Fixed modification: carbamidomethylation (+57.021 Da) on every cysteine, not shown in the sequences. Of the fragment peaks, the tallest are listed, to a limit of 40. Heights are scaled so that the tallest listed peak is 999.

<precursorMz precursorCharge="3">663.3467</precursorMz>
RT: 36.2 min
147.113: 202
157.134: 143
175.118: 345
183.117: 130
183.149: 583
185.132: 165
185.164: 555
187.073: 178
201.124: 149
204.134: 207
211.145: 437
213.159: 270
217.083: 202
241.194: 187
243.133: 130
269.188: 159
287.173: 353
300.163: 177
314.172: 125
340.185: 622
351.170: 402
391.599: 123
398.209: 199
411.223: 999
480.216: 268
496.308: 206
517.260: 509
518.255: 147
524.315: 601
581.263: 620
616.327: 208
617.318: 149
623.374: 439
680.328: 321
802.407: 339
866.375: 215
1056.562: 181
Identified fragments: 147.113 [y1], 185.164 [a2], 204.134 [y2], 213.159 [b2], 287.173 [y3-CH4SO], 314.172 [int. LEA], 340.185 [int. PLE], 351.170 [y3], 411.223 [int. PLEA], 480.216 [y4], 517.260 [y5-CH4SO], 581.263 [y5], 616.327 [y6-CH4SO], 623.374 [b6], 680.328 [y6]
Leading candidate: VLPLEALVTDAGEVTEM[Oxidation]GK (prob. 99%)
Chemical formula: C86H146N20O31S; Theoretical neutral mass: 1987.0184 Da; Precursor error: -0.0 ppm; Explained intensity: 54%; Bonds covered: 8 of 18; Organism: Mus musculus; Measured neutral mass: 1987.018 Da

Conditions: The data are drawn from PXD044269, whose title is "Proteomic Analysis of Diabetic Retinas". Sample from Mus musculus. Conditions of this sample: strain: C57BL/6J; material: retina; extract: global proteome (no glycan enrichment). The protease here was trypsin. Spectra from LTQ Orbitrap Velos, fragmentation method HCD.